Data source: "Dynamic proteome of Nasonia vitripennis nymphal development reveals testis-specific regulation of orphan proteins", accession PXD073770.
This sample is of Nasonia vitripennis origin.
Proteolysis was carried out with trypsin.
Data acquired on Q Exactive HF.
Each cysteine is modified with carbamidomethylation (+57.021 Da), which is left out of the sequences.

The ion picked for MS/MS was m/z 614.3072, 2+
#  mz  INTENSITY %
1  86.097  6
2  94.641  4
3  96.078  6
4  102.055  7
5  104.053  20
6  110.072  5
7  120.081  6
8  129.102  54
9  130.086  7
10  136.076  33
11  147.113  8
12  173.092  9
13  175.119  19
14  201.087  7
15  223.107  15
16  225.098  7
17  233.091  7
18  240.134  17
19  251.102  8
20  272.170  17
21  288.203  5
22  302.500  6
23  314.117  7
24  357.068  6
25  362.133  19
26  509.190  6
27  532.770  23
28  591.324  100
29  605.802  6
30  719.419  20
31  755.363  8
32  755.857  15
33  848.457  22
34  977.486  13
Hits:
* YSEEKPTFAR | 0.90
PTMs: none
Formula: C55H82N14O18
Error: +5.4 ppm
Bonds covered: 6 of 9
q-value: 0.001
Source protein: Mitochondrial 2-oxoglutarate/malate carrier protein (100121678, A0A7M7G6N0)
Position in protein: 106-115
Species: Nasonia vitripennis
Stretches of unproven order: P6-A9
Peak identities: 102.055 is E immonium; 120.081 is F immonium; 136.076 is Y immonium; 175.119 is y1; 223.107 is a2; 233.091 is b2-H2O; 251.102 is b2; 362.133 is b3-H2O; 509.190 is b4; 532.770 is y9^2; 591.324 is y5; 719.419 is y6; 848.457 is y7